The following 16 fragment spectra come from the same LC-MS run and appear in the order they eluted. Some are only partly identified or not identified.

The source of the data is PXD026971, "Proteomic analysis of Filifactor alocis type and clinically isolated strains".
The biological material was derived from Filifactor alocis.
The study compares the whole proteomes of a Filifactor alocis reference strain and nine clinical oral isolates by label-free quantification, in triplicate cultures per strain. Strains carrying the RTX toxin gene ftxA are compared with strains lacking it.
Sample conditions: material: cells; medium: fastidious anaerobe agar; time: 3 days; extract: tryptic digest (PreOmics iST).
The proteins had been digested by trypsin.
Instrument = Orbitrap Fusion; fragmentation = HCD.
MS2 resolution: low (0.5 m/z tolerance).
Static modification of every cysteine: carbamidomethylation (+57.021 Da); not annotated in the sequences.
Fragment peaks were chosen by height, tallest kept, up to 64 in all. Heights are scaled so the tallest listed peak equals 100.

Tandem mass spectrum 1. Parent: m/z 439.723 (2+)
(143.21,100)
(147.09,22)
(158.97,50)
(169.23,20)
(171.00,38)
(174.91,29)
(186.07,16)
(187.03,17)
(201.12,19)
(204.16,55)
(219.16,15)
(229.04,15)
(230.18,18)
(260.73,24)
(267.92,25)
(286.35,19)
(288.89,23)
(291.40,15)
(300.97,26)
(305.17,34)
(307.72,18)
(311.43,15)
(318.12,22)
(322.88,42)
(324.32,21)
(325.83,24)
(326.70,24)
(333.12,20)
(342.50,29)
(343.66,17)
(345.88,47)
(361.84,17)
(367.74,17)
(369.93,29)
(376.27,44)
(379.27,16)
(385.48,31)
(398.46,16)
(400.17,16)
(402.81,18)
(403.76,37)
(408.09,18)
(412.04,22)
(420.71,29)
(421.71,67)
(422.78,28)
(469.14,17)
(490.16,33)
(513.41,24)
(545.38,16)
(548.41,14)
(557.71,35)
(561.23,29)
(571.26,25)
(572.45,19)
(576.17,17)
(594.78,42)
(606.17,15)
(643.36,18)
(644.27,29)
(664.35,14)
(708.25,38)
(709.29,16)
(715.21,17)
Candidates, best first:
1) GLM(+15.99)ANATGK | highly likely, 90%
Modifications: oxidation on M3
Chemical formula: C35H63N11O13S
Neutral mass: 877.431 Da
Peak assignments: 143.21 a2, 147.09 y1, 171.00 b2, 186.07 y2-H2O, 187.03 y2-NH3, 204.16 y2, 305.17 y3, 318.12 b3, 376.27 y4, 490.16 y5, 561.23 y6, 708.25 y7, 709.29 y7 iso1, 715.21 b8-NH3

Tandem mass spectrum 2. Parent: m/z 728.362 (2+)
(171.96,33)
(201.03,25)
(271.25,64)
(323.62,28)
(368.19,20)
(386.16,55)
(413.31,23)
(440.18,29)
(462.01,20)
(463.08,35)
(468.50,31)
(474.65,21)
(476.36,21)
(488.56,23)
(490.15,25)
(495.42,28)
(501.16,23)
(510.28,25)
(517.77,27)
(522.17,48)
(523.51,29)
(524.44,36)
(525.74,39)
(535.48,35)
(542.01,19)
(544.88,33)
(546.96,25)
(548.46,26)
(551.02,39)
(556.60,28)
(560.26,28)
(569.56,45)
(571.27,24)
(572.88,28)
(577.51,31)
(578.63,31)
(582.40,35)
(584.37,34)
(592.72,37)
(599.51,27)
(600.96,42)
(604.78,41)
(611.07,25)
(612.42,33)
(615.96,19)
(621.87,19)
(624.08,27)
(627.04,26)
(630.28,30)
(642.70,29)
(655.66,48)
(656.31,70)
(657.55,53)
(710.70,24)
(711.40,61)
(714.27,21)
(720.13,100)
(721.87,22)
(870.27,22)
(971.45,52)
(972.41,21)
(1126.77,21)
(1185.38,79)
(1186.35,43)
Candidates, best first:
1) NGVDVTVDHRSEK | highly likely, 90%
Modifications: none
Chemical formula: C59H98N20O23
Neutral mass: 1454.709 Da
Peak assignments: 171.96 b2, 271.25 b3, 368.19 b4-H2O, 386.16 b4, 501.16 y4-H2O, 642.70 y11++, 656.31 y5, 720.13 prec-NH3++, 870.27 y7, 971.45 y8, 972.41 y8 iso1, 1185.38 y10, 1186.35 y10 iso1

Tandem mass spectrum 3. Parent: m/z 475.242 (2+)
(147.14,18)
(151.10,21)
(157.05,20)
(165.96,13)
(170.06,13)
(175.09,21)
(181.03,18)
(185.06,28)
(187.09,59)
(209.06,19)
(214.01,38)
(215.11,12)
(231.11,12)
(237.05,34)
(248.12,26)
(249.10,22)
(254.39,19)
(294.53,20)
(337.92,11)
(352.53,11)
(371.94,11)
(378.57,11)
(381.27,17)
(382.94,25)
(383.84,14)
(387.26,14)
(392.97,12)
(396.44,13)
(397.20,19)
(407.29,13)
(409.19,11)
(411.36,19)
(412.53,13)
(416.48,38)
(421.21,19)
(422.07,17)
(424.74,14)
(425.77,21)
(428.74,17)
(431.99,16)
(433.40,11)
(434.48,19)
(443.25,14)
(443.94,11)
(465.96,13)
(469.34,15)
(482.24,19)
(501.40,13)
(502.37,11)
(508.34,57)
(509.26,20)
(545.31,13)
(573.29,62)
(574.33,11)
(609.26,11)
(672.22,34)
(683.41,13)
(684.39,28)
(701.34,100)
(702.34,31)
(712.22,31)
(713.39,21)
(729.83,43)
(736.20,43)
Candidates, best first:
1) TM(+15.99)QGEVIR | highly likely, 90%
Modifications: oxidation on M2
Chemical formula: C38H68N12O14S
Neutral mass: 948.469 Da
Peak assignments: 157.05 y1-H2O, 175.09 y1, 231.11 b2-H2O, 387.26 y3, 573.29 y5, 574.33 y5 iso1, 701.34 y6, 702.34 y6 iso1

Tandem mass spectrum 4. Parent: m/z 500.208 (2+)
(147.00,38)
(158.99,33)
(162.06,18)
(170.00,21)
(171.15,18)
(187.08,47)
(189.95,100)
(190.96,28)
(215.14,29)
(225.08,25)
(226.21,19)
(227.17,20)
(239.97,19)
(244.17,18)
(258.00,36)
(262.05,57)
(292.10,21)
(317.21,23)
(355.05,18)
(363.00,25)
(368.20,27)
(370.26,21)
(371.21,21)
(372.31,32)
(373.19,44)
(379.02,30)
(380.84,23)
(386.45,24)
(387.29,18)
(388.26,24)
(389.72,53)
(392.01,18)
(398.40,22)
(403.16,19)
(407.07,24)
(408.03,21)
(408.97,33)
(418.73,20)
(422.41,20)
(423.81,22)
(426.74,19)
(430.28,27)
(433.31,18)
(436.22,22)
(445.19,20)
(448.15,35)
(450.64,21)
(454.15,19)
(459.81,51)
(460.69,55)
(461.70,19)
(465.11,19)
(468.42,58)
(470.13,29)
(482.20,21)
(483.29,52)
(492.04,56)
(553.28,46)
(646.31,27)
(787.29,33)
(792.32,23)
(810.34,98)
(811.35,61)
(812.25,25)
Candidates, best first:
1) (+42.01)-M(+15.99)EQYQDK | about even, 60%
Neutral mass: 998.401 Da
Peak assignments: 147.00 y1, 162.06 a1, 189.95 b1, 262.05 y2, 553.28 y4, 792.32 y6-H2O, 810.34 y6, 811.35 y6 iso1

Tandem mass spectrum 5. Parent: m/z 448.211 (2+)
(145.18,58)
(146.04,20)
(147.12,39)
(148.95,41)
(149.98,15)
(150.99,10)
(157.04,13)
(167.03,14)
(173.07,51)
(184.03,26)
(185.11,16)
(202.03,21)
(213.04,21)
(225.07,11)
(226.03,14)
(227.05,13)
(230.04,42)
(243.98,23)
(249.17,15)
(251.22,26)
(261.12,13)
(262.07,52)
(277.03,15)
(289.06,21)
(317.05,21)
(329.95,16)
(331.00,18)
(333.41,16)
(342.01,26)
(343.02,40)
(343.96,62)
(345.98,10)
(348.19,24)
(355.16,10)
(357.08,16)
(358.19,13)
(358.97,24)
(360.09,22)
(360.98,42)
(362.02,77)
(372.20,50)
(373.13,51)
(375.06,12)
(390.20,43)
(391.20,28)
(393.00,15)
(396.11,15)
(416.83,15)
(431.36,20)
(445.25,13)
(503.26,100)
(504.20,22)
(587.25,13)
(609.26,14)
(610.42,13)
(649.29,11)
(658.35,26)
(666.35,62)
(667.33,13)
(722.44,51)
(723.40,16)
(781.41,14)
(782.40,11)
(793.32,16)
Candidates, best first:
1) NDYLQDK | highly likely, 95%
Modifications: none
Chemical formula: C38H58N10O15
Neutral mass: 894.407 Da
Peak assignments: 147.12 y1, 202.03 a2, 213.04 b2-NH3, 230.04 b2, 262.07 y2, 375.06 b3-H2O, 390.20 y3, 393.00 b3, 503.26 y4, 504.20 y4 iso1, 649.29 y5-NH3, 666.35 y5, 667.33 y5 iso1, 781.41 y6

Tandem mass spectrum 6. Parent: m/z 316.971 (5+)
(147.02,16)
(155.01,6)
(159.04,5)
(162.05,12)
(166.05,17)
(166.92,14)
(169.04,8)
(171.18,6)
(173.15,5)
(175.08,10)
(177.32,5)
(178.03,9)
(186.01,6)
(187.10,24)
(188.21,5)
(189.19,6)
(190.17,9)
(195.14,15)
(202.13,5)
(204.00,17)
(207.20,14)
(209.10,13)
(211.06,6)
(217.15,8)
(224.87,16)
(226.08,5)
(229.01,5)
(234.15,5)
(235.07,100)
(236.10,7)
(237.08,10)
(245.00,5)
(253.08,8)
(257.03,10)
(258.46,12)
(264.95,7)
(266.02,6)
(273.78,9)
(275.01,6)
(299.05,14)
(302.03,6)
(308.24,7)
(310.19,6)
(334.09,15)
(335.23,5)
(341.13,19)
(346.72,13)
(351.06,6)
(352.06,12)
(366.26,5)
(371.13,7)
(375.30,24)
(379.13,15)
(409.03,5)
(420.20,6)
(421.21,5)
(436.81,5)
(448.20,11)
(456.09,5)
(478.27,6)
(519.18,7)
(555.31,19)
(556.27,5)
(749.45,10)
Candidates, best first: not identified
Neutral mass: 1579.819 Da

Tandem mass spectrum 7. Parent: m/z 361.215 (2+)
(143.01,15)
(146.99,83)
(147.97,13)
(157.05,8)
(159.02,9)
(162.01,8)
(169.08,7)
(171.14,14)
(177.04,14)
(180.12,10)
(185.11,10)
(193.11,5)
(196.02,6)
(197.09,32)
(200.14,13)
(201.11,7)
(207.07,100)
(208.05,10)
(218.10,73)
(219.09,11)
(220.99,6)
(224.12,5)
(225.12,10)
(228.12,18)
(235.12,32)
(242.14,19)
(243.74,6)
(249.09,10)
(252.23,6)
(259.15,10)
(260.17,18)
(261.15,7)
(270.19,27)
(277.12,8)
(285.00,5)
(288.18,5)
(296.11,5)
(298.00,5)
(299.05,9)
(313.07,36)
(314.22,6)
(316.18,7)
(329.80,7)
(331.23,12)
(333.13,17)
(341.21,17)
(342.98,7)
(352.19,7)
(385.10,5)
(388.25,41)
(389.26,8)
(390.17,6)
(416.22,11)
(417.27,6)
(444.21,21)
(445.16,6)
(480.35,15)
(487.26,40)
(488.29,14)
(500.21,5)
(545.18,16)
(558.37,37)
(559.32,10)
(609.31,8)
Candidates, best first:
1) YAVGIAK | highly likely, 95%
Modifications: none
Chemical formula: C34H56N8O9
Neutral mass: 720.415 Da
Peak assignments: 146.99 y1, 200.14 y2-H2O, 207.07 a2, 218.10 y2, 235.12 b2, 316.18 b3-H2O, 331.23 y3, 388.25 y4, 389.26 y4 iso1, 487.26 y5, 488.29 y5 iso1, 558.37 y6, 559.32 y6 iso1

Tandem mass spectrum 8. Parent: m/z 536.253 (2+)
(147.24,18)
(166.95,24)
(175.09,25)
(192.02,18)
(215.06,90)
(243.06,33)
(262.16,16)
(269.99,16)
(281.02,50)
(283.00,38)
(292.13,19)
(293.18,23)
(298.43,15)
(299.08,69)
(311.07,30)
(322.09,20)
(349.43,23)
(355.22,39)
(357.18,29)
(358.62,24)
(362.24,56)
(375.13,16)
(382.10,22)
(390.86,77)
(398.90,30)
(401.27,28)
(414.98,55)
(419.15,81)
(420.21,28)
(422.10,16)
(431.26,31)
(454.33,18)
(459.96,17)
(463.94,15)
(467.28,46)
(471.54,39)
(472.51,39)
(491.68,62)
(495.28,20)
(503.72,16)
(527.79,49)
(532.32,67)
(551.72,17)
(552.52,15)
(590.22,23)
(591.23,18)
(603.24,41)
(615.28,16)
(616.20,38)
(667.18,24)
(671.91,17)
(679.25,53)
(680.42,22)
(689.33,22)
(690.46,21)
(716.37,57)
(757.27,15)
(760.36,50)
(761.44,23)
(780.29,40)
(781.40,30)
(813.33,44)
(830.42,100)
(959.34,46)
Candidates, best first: not identified
Neutral mass: 1070.491 Da

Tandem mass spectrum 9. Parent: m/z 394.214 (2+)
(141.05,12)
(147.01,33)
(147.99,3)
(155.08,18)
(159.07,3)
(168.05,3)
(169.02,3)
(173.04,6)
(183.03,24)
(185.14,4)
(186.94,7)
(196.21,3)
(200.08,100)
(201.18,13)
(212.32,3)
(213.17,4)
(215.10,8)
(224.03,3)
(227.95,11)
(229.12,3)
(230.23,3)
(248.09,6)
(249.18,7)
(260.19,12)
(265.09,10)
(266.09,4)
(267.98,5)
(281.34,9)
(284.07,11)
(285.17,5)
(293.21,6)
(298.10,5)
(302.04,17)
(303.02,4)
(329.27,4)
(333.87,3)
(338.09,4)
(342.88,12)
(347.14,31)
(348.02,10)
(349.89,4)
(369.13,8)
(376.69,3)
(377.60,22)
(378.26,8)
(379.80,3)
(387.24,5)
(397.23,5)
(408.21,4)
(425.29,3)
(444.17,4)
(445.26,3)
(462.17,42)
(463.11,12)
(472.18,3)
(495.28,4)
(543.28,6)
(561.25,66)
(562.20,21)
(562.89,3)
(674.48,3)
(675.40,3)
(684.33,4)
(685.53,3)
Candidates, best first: no reliable match
Neutral mass: 786.413 Da

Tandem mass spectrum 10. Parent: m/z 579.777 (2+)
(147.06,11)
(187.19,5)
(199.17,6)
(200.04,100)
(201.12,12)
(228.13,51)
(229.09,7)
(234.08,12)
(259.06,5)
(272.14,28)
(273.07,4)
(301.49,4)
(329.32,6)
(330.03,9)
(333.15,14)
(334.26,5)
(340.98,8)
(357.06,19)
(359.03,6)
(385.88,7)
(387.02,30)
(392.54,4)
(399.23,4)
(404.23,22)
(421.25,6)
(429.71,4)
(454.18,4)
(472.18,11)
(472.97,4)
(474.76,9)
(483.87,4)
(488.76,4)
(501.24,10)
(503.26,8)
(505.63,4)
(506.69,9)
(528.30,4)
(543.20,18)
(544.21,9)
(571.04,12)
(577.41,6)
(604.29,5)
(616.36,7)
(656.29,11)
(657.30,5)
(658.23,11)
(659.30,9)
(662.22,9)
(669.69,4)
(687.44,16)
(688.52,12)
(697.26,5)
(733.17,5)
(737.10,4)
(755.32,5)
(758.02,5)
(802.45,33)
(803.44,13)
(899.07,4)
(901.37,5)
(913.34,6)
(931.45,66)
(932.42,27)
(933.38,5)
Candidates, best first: no peptide assigned
Neutral mass: 1157.539 Da

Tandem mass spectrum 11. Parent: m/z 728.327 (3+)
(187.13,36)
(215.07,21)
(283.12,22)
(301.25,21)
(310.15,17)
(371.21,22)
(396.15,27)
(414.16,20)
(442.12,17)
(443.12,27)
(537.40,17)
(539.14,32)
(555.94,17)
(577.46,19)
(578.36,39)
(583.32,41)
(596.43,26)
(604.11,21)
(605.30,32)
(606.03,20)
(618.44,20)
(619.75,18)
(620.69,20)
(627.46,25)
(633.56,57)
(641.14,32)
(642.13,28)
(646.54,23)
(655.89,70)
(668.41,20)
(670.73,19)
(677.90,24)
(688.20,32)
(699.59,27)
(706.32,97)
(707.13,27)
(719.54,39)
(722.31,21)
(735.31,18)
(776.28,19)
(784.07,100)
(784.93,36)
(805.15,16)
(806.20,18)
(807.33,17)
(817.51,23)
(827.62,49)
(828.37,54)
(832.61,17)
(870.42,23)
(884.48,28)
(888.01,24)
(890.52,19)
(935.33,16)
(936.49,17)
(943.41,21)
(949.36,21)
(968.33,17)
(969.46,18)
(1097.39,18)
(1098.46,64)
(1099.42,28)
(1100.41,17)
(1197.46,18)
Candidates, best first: unknown
Neutral mass: 2181.959 Da

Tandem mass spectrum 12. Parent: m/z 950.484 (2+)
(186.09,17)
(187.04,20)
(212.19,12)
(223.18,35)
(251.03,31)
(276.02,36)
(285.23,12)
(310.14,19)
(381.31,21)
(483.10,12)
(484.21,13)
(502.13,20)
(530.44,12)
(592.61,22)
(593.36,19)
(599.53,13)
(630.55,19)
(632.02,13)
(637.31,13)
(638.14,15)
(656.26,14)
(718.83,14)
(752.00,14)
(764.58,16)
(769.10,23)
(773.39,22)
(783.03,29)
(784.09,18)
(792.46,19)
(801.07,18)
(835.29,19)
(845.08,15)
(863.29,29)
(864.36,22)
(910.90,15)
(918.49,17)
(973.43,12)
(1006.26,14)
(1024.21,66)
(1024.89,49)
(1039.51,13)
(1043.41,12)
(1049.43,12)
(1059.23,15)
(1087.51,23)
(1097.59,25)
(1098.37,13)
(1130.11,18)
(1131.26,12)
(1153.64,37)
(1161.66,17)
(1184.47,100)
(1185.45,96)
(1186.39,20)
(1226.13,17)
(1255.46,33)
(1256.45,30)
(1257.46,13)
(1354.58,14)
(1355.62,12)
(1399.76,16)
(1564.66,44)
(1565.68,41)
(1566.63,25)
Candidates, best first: no peptide assigned
Neutral mass: 1898.953 Da

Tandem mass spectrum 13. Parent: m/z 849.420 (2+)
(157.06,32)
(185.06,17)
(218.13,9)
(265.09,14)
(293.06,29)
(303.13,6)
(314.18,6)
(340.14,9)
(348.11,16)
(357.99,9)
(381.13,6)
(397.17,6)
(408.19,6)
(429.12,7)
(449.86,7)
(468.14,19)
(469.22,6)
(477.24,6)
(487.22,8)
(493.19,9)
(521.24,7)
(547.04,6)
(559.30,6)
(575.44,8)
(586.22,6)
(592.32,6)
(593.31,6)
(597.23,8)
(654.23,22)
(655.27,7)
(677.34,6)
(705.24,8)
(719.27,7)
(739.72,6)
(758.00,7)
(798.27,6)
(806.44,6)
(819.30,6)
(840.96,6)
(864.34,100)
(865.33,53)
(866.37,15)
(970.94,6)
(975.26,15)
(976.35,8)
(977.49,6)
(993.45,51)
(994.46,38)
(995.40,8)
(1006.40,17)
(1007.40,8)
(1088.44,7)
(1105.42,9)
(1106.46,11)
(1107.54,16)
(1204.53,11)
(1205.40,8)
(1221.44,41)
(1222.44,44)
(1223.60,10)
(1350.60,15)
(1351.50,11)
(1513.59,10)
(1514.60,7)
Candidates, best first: unknown
Neutral mass: 1696.825 Da

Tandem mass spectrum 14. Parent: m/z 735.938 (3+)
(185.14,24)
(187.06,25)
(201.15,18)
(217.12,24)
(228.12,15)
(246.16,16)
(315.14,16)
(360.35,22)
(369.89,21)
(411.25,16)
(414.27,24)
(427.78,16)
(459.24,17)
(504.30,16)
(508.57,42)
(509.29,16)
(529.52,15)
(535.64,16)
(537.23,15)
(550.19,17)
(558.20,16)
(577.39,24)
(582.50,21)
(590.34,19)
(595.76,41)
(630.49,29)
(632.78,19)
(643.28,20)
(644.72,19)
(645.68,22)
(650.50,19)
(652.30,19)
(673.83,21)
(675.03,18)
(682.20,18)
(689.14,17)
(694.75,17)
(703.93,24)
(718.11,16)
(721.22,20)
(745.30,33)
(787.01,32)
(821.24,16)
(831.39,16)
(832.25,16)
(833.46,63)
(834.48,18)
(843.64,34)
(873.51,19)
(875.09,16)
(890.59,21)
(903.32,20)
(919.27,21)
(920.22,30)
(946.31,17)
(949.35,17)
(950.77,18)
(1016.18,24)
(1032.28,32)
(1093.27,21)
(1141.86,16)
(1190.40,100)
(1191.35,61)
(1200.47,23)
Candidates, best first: not identified
Neutral mass: 2204.792 Da

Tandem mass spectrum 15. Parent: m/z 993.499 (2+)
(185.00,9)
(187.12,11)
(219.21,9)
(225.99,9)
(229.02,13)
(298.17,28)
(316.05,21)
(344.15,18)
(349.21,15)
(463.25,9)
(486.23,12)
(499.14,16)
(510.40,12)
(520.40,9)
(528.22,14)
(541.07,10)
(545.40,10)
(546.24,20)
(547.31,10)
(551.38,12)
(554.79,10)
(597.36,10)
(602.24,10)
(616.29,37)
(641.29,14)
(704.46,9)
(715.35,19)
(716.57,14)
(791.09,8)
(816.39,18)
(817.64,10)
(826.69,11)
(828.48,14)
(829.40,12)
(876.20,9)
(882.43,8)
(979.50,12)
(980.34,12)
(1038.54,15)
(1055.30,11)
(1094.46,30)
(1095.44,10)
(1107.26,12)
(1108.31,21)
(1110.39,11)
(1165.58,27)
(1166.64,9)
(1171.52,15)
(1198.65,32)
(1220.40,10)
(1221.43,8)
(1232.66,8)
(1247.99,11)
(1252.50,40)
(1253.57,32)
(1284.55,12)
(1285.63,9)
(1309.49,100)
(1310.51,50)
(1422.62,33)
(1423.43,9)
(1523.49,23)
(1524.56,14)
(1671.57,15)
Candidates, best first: no confident match
Neutral mass: 1984.983 Da

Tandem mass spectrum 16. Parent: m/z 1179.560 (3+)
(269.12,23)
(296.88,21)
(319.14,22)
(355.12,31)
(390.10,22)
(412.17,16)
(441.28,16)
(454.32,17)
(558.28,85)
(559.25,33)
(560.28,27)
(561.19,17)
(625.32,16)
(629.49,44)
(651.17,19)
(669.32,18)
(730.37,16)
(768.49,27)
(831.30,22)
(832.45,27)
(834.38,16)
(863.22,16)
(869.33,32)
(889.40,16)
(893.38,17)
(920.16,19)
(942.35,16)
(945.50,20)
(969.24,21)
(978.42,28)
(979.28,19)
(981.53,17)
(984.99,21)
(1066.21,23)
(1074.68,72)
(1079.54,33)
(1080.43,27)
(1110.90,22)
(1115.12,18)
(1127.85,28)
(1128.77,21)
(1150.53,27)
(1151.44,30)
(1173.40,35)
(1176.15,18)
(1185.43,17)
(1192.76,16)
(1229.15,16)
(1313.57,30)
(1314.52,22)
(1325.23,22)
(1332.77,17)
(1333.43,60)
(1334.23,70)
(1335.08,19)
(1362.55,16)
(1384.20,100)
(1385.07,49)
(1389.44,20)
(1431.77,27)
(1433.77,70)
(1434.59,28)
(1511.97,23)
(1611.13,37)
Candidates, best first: not identified
Neutral mass: 3535.658 Da